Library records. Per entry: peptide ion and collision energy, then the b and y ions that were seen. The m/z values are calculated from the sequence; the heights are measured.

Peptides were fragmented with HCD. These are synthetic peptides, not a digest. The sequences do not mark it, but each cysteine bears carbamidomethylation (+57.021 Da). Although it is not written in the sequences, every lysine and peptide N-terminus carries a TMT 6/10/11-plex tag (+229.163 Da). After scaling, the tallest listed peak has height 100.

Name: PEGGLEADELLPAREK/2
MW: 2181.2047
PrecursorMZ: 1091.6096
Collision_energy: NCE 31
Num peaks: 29
376.28 29 y1
456.27 51 b2
505.32 7 y2
513.29 12 b3
570.31 13 b4
592.86 7 y8^2+
661.42 5 y3
683.39 14 b5
685.90 7 y10^2+
732.46 4 y4
750.42 5 y11^2+
812.44 36 b6
829.51 67 y5
839.45 9 b14^2+
863.98 20 y14^2+
883.47 15 b7
903.98 21 b15^2+
942.59 16 y6
998.50 95 b8
1055.68 26 y7
1127.54 26 b9
1184.72 100 y8
1240.63 18 b10
1299.75 12 y9
1353.71 43 b11
1370.78 23 y10
1499.83 11 y11
1612.91 5 y12
1726.95 15 y14

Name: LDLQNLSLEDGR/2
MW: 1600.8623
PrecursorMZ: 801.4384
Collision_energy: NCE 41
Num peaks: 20
175.12 12 y1
232.14 100 y2
343.25 13 b1
347.17 14 y3
458.28 58 b2
476.21 2 y4
571.37 18 b3
589.29 3 y5
676.33 7 y6
699.42 21 b4
789.41 5 y7
813.47 24 b5
903.45 6 y8
926.55 8 b6
1013.58 7 b7
1031.51 5 y9
1144.60 22 y10
1255.71 1 b9
1259.62 8 y11
1370.74 2 b10

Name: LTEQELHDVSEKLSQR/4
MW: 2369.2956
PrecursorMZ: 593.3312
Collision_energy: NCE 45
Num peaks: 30
175.12 40 y1
252.15 2 y4^2+
303.18 7 y2
343.25 45 b1
390.21 11 y3
430.78 12 y5^2+
444.30 47 b2
476.60 6 y10^3+
495.30 4 y6^2+
503.29 10 y4
538.82 21 y7^2+
540.80 3 b7^2+
573.34 100 b3
588.35 54 y8^2+
598.31 10 b8^2+
623.34 1 b12^3+
645.86 49 y9^2+
647.85 1 b9^2+
701.40 80 b4
714.39 19 y10^2+
770.94 3 y11^2+
830.45 85 b5
835.46 2 y12^2+
860.55 4 y5
943.53 17 b6
989.59 3 y6
1076.63 8 y7
1175.69 5 y8
1290.72 4 y9
1427.78 1 y10

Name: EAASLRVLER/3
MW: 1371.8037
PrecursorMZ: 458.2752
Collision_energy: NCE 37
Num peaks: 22
175.12 100 y1
258.66 1 y4^2+
304.16 15 y2
336.71 4 y5^2+
359.21 31 b1
393.25 5 y6^2+
417.25 43 y3
429.26 58 b6^2+
430.25 52 b2
436.77 4 y7^2+
472.29 8 y8^2+
478.79 19 b7^2+
501.29 69 b3
507.81 52 y9^2+
516.31 71 y4
535.33 27 b8^2+
588.32 96 b4
599.85 59 b9^2+
672.42 1 y5
701.40 14 b5
857.50 2 b6
1014.61 7 y9

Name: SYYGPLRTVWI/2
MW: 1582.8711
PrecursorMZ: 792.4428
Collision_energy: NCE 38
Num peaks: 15
317.20 85 b1
318.18 29 y2
480.27 64 b2
533.80 65 b7^2+
584.32 28 b8^2+
633.86 45 b9^2+
643.33 58 b3
674.40 12 y5
700.35 100 b4
726.90 48 b10^2+
884.54 16 y7
910.49 32 b6
941.56 45 y8
1104.62 34 y9
1267.68 35 y10

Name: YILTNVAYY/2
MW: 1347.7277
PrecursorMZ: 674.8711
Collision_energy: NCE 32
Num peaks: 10
182.08 7 y1
345.14 21 y2
393.23 3 b1
506.32 11 b2
619.40 23 b3
720.45 15 b4
834.49 100 b5
933.56 36 b6
1004.60 67 b7
1167.66 2 b8

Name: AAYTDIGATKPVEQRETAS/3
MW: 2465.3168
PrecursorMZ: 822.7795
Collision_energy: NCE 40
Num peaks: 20
177.09 4 y2
301.21 52 b1
372.24 50 b2
535.31 27 b3
563.28 5 y5
636.36 11 b4
691.34 30 y6
725.92 21 b10^2+
737.91 7 y11^2+
751.38 100 b5
774.45 4 b11^2+
820.38 8 y7
858.48 10 y14^2+
864.47 19 b6
888.50 4 b13^2+
921.49 21 b7
992.53 14 b8
1016.50 46 y9
1093.57 10 b9
1602.86 6 y13

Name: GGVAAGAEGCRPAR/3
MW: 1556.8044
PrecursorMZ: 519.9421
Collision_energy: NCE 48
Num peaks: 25
172.11 2 y3^2+
175.12 76 y1
246.16 7 y2
250.16 3 y4^2+
287.19 11 b1
343.21 75 y3
344.21 64 b2
358.68 22 y6^2+
443.28 96 b3
458.72 1 y8^2+
487.24 3 y9^2+
499.31 1 y4
514.32 100 b4
522.75 3 y10^2+
558.27 4 y11^2+
585.36 25 b5
636.32 1 y13^2+
642.38 41 b6
692.35 1 b13^2+
713.41 9 b7
716.36 2 y6
842.46 2 b8
973.46 2 y9
1044.50 1 y10
1115.54 2 y11

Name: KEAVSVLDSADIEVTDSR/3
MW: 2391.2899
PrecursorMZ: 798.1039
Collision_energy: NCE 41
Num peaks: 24
175.12 22 y1
262.15 100 y2
294.22 4 b1^2+
358.74 47 b2^2+
394.26 55 b3^2+
443.79 34 b4^2+
478.23 5 y4
487.31 87 b5^2+
536.84 23 b6^2+
577.29 15 y5
587.43 5 b1
593.38 9 b7^2+
650.90 28 b8^2+
694.41 4 b9^2+
706.34 6 y6
716.47 12 b2
787.45 20 b11^2+
819.42 24 y7
886.58 9 b4
934.45 8 y8
973.61 8 b5
1072.68 4 b6
1092.52 13 y10
1207.54 4 y11